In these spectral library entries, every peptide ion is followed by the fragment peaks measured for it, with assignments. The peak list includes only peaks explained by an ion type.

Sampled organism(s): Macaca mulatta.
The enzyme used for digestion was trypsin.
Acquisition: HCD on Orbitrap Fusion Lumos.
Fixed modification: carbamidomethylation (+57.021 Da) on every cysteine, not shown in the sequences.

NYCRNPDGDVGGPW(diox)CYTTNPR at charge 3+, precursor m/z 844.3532
1092.416(999) "b9";
1340.566(615) "y11";
911.407(608) "y7";
588.312(558) "y5";
272.171(535) "y2";
751.375(512) "y6";
1191.477(373) "b10";
1226.532(366) "y9";
1305.535(359) "b12";
1248.504(355) "b11";
614.270(325) "y9++ M+1";
613.770(323) "y9++";
250.119(274) "a2";
1129.472(229) "y8";
920.363(206) "b7";
642.780(194) "y10++ M+1";
1283.551(180) "y10";
487.266(172) "y4";
642.275(156) "y10++";
386.217(149) "y3";
708.293(140) "b5";
594.247(134) "b4";
175.118(134) "y1";
316.130(129) "int PW(diox)";
255.145(99) "y2-NH3"
Conf.: 90%

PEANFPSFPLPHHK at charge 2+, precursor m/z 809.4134
1059.575(999) "y9";
518.284(431) "y4";
227.103(361) "b2";
728.422(323) "y6";
412.184(304) "b4";
298.140(271) "b3";
559.252(242) "b5";
284.172(234) "y2";
531.258(227) "a5";
199.108(173) "a2";
1206.644(126) "y10";
1392.728(108) "y12 M+1";
1320.681(96) "y11";
1391.721(92) "y12";
962.524(90) "y8";
266.161(86) "y2-H2O";
235.119(73) "int PH";
875.492(72) "y7";
542.228(69) "b5-NH3";
1041.565(68) "y9-H2O";
500.274(53) "y4-H2O";
372.179(53) "int PHH";
1334.662(52) "b12";
186.087(50) "int AN";
384.189(47) "a4";
421.231(46) "y3";
395.158(44) "b4-NH3";
314.150(40) "int FPS-H2O";
445.258(37) "int PLPH";
582.313(34) "int PLPHH";
297.121(29) "int EAN-H2O";
1374.688(29) "y12-NH3";
530.291(29) "y9++";
1100.543(28) "b10";
631.367(28) "y5";
541.239(28) "b5-H2O";
275.126(27) "int HH";
800.897(27) "p-NH3++";
332.161(27) "int FPS";
333.157(26) "int ANF";
315.128(26) "int EAN";
696.363(26) "y12++";
656.304(26) "b6";
1520.753(25) "y13";
628.306(25) "a6"
Conf.: 99%